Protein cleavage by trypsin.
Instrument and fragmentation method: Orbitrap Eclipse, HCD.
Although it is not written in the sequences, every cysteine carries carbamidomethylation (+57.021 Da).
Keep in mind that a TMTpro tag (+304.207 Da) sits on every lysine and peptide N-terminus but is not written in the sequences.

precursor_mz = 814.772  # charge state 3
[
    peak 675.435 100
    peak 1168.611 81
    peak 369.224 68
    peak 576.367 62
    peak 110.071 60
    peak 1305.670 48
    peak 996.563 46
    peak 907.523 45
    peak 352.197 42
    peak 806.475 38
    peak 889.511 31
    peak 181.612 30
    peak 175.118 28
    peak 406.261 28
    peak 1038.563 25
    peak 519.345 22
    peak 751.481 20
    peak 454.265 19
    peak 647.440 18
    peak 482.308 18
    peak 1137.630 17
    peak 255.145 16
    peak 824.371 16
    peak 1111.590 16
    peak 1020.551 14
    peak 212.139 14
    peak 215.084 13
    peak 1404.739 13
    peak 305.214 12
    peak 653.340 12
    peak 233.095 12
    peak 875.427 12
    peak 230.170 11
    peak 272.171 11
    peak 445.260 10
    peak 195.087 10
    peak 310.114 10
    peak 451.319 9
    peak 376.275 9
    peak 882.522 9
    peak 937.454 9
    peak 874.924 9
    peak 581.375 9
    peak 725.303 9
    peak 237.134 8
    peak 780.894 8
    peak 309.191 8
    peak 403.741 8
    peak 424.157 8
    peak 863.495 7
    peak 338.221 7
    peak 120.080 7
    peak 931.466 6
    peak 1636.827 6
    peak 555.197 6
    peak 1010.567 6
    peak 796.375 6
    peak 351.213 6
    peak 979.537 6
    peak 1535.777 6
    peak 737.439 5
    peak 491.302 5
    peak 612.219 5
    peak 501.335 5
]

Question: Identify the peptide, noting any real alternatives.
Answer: TIGVMTMVHGDNMGLVLPPR (99%)

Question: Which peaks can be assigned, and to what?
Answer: 175.118 is y1 | 272.171 is y2 | 369.224 is y3 | 482.308 is y4 | 581.375 is y5 | 751.481 is y7 | 882.522 is y8 | 996.563 is y9 | 1111.590 is y10 | 1168.611 is y11 | 1305.670 is y12 | 653.340 is y12(2+) | 1404.739 is y13 | 1535.777 is y14 | 1636.827 is y15 | 406.261 is b1 | 519.345 is b2 | 576.367 is b3 | 675.435 is b4 | 806.475 is b5 | 907.523 is b6 | 1038.563 is b7 | 1137.630 is b8 | 780.894 is b12(2+) | 874.924 is b14(2+) | 931.466 is b15(2+) | 255.145 is y2-17 | 351.213 is y3-18 | 352.197 is y3-17 | 979.537 is y9-17 | 875.427 is y16-18(2+) | 501.335 is b2-18 | 889.511 is b6-18 | 1020.551 is b7-18 | 647.440 is a4 | 1010.567 is a7 | 195.087 is HG internal | 215.084 is MT-18 internal | 233.095 is MT internal | 237.134 is VH internal | 310.114 is HGD internal | 424.157 is HGDN internal | 110.071 is immonium H | 305.214 is cleaved tag

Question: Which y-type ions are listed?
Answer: y1, y2, y3, y4, y5, y7, y8, y9, y10, y11, y12, y13, y14 and y15.

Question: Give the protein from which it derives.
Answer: Bifunctional glutamate/proline--tRNA ligase (EPRS1, P07814), residues 1279 to 1298.

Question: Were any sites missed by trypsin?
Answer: Missed sites: 0.